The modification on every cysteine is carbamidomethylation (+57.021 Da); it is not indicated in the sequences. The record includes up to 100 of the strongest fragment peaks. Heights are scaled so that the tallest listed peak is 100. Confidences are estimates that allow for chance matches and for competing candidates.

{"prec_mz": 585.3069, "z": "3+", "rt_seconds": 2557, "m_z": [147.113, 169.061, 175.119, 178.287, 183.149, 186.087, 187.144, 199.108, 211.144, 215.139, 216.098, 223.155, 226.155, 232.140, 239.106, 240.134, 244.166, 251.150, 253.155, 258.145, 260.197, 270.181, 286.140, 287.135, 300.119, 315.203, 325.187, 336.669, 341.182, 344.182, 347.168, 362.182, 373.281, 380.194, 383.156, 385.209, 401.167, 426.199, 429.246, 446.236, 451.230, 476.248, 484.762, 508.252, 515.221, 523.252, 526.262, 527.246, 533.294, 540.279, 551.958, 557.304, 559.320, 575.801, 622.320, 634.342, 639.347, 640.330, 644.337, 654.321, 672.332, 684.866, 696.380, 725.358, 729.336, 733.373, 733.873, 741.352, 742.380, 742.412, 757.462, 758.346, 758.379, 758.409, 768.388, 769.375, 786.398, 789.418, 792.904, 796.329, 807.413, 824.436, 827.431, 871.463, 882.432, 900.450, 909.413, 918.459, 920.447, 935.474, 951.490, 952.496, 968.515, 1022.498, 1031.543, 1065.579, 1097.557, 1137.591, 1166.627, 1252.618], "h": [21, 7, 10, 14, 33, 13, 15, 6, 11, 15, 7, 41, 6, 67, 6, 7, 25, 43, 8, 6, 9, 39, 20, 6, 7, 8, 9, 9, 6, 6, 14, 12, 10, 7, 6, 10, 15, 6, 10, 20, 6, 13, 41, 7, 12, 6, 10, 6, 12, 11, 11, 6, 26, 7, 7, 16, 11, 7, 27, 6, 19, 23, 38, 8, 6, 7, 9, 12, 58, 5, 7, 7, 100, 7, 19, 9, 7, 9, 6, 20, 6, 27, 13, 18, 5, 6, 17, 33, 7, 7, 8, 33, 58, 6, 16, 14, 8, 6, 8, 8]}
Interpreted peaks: [(147.113, "y(1)"), (169.061, "b(2)-NH3"), (186.087, "b(2)"), (226.155, "y(2)-H2O"), (240.134, "TGV-H2O internal"), (244.166, "y(2)"), (258.145, "TGV internal"), (287.135, "b(3)"), (315.203, "y(3)"), (325.187, "PIN internal"), (344.182, "TLE internal"), (426.199, "b(5)-NH3"), (429.246, "y(4)"), (476.248, "y(9)-NH3++"), (484.762, "y(9)++"), (526.262, "b(6)-H2O"), (527.246, "b(6)-NH3"), (540.279, "y(5)-NH3"), (557.304, "y(5)"), (639.347, "b(7)-H2O"), (640.330, "b(7)-NH3"), (644.337, "y(6)"), (654.321, "PINSQN internal"), (741.352, "y(7)-NH3"), (758.379, "y(7)"), (758.409, "a(8)"), (768.388, "b(8)-H2O"), (769.375, "b(8)-NH3"), (786.398, "b(8)"), (871.463, "y(8)"), (951.490, "y(9)-NH3"), (968.515, "y(9)"), (1097.557, "y(10)")]
Sequence: ANTGVTLEPINSQNAPK
Reliability: almost certain, 99%
Modifications: none
Error: -1.0 ppm
Bond coverage: 12 of 16
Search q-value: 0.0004
Protein: Glutamate/gamma-aminobutyrate antiporter (gadC, P58229)
Organism: Escherichia coli
Precursor neutral mass: 1752.899 Da
Residues whose order the peaks leave open: A1-N2, G4-L7

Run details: Species of origin: Escherichia coli. Recorded for this sample: run type: fraction series; strain: K12; material: affinity pull-down eluate from cell lysate; genotype: SPA-tagged nusG; treatment: anti-FLAG pull-down, bait NusG; extract: sulfo-SDA crosslinked tryptic peptides, peptide size exclusion fraction; fraction: SEC fraction 10. Protein digestion was performed with trypsin. Run on Orbitrap Fusion Lumos.